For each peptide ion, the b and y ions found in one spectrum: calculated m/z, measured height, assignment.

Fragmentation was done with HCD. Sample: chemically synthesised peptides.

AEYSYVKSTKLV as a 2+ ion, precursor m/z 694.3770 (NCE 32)
118.086 4 = y1; 201.087 100 = b2; 231.170 42 = y2; 359.265 12 = y3;
364.150 27 = b3; 451.182 21 = b4; 460.313 7 = y4; 512.805 11 = y9²⁺;
547.345 16 = y5; 594.337 33 = y10²⁺; 614.246 10 = b5; 635.838 27 = b11²⁺;
675.440 41 = y6; 713.314 8 = b6; 774.508 31 = y7; 928.441 12 = b8;
937.572 30 = y8; 1024.604 45 = y9; 1029.489 9 = b9; 1157.584 19 = b10;
1187.667 23 = y10

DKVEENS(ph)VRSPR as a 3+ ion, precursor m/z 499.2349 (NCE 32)
175.119 12 = y1; 244.129 85 = b2; 258.156 16 = y4²⁺; 272.172 14 = y2;
307.690 100 = y5²⁺; 343.198 58 = b3; 358.167 3 = b6²⁺; 359.204 17 = y3;
448.211 6 = y7²⁺; 472.240 9 = b4; 512.732 8 = y8²⁺; 515.305 3 = y4;
577.253 30 = y9²⁺; 601.283 4 = b5; 614.373 4 = y5; 626.788 93 = y10²⁺

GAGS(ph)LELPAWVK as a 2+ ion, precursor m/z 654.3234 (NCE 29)
129.066 12 = b2; 147.113 23 = y1; 246.181 18 = y2; 432.261 12 = y3;
503.298 7 = y4; 600.350 100 = y5; 625.813 6 = y11²⁺; 713.434 60 = y6;
842.477 69 = y7; 955.561 17 = y8; 1161.534 6 = b11; 1179.581 10 = y10

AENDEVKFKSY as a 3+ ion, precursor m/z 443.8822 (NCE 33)
182.081 95 = y1; 199.108 2 = y3²⁺; 201.087 62 = b2; 269.113 100 = y2;
315.130 2 = b3; 336.689 7 = y5²⁺; 386.224 13 = y6²⁺; 397.208 51 = y3;
430.157 3 = b4; 450.745 9 = y7²⁺; 508.258 30 = y8²⁺; 531.267 4 = b9²⁺;
544.277 63 = y4; 565.280 56 = y9²⁺; 629.801 20 = y10²⁺; 672.372 76 = y5;
771.440 33 = y6; 900.483 15 = y7; 1015.509 12 = y8

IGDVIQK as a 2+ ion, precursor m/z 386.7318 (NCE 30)
147.113 7 = y1; 171.113 10 = b2; 275.171 24 = y2; 286.140 8 = b3;
385.208 16 = b4; 388.255 16 = y3; 487.324 17 = y4; 602.351 16 = y5;
659.372 100 = y6

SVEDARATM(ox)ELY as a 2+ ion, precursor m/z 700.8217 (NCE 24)
182.081 14 = y1; 187.108 15 = b2; 295.165 11 = y2; 316.150 3 = b3;
424.208 2 = y3; 431.177 2 = b4; 489.221 6 = b9²⁺; 502.214 1 = b5;
553.743 100 = b10²⁺; 571.243 3 = y4; 607.772 2 = y10²⁺; 610.285 28 = b11²⁺;
658.315 5 = b6; 729.353 3 = b7; 830.400 9 = b8; 899.429 3 = y7;
970.466 3 = y8; 977.436 12 = b9; 1085.493 6 = y9; 1106.478 62 = b10;
1214.536 13 = y10; 1219.562 16 = b11

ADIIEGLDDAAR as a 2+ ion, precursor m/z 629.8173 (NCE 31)
175.119 18 = y1; 187.071 10 = b2; 246.156 3 = y2; 300.155 79 = b3;
317.193 20 = y3; 413.239 11 = b4; 432.220 17 = y4; 480.243 3 = y9²⁺;
542.282 4 = b5; 547.247 20 = y5; 599.304 3 = b6; 660.331 11 = y6;
717.353 98 = y7; 846.395 100 = y8; 959.479 40 = y9; 1072.563 4 = y10

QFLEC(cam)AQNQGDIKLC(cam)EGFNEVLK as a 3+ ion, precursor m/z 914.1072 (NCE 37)
147.113 100 = y1; 260.197 100 = y2; 276.134 79 = b2; 359.265 39 = y3;
389.218 48 = b3; 488.308 23 = y4; 518.261 16 = b4; 602.351 30 = y5;
668.850 18 = y11²⁺; 806.441 46 = y7; 932.467 16 = y16²⁺; 935.483 38 = y8;
996.496 9 = y17²⁺; 1095.514 86 = y9; 1176.552 11 = y20²⁺; 1208.598 77 = y10;
1336.693 36 = y11; 1449.777 11 = y12; 1621.825 14 = y14

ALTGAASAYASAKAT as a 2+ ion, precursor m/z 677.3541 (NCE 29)
120.066 12 = y1; 185.128 100 = b2; 191.103 13 = y2; 286.176 36 = b3;
319.198 41 = y3; 343.198 12 = b4; 390.235 22 = y4; 414.235 30 = b5;
477.267 38 = y5; 485.272 20 = b6; 548.304 42 = y6; 572.304 8 = b7;
582.306 3 = b13²⁺; 585.293 17 = y13²⁺; 641.836 2 = y14²⁺; 643.341 6 = b8;
711.367 51 = y7; 782.404 36 = y8; 806.404 6 = b9; 869.436 72 = y9;
877.441 2 = b10; 940.473 73 = y10; 964.473 2 = b11; 1011.511 23 = y11;
1035.510 2 = b12; 1068.532 57 = y12; 1169.580 60 = y13; 1234.643 2 = b14

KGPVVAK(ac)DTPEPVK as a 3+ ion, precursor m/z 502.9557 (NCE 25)
147.113 23 = y1; 186.124 2 = b2; 246.181 2 = y2; 276.679 2 = b6²⁺;
285.168 37 = y5²⁺; 335.692 16 = y6²⁺; 343.234 40 = y3; 361.732 22 = b7²⁺;
382.245 26 = b4; 419.245 17 = b8²⁺; 469.769 83 = b9²⁺; 472.277 6 = y4;
478.258 19 = y8²⁺; 481.313 49 = b5; 513.777 19 = y9²⁺; 552.350 33 = b6;
563.311 4 = y10²⁺; 569.329 100 = y5; 582.817 4 = b11²⁺; 631.343 5 = b12²⁺;
670.377 40 = y6; 680.877 9 = b13²⁺; 722.456 24 = b7; 785.404 84 = y7;
837.483 21 = b8; 938.531 20 = b9; 955.509 10 = y8; 1026.547 5 = y9;
1164.626 3 = b11

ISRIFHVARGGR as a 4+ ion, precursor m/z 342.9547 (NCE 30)
175.119 21 = y1; 223.135 2 = y4²⁺; 251.481 9 = y7³⁺; 258.654 23 = y5²⁺;
289.162 3 = y3; 308.188 41 = y6²⁺; 309.192 2 = b5²⁺; 357.224 14 = b3;
376.717 17 = y7²⁺; 377.722 5 = b6²⁺; 390.232 4 = y10³⁺; 419.243 100 = y11³⁺;
445.263 7 = y4; 450.252 12 = y8²⁺; 470.309 5 = b4; 506.794 13 = y9²⁺;
516.300 19 = y5; 615.369 4 = y6; 617.377 10 = b5; 754.436 3 = b6

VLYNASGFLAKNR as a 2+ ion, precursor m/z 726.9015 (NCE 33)
175.119 8 = y1; 213.160 55 = b2; 289.162 14 = y2; 376.223 8 = b3;
403.238 3 = y7²⁺; 417.257 13 = y3; 446.754 9 = y8²⁺; 482.272 14 = y9²⁺;
488.294 25 = y4; 490.266 4 = b4; 539.294 23 = y10²⁺; 561.303 7 = b5;
601.378 21 = y5; 620.825 53 = y11²⁺; 677.367 19 = y12²⁺; 748.446 14 = y6;
805.468 58 = y7; 892.500 100 = y8; 963.537 60 = y9; 1077.580 70 = y10;
1240.643 56 = y11; 1353.727 3 = y12

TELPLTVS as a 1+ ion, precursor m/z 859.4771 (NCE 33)
205.118 4 = y2; 231.098 71 = b2; 306.166 16 = y3; 344.182 29 = b3;
419.250 5 = y4; 441.234 29 = b4; 516.303 100 = y5; 629.387 16 = y6;
655.366 10 = b6; 754.435 7 = b7

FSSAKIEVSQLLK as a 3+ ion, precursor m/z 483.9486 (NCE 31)
147.113 31 = y1; 235.108 21 = b2; 260.197 19 = y2; 373.281 6 = y3;
382.203 1 = b7²⁺; 465.287 3 = y8²⁺; 501.340 4 = y4; 529.334 24 = y9²⁺;
539.282 2 = b10²⁺; 564.853 16 = y10²⁺; 588.372 24 = y5; 608.369 52 = y11²⁺;
651.885 100 = y12²⁺; 687.440 18 = y6; 763.398 4 = b7; 816.483 40 = y7;
929.567 33 = y8; 1057.662 4 = y9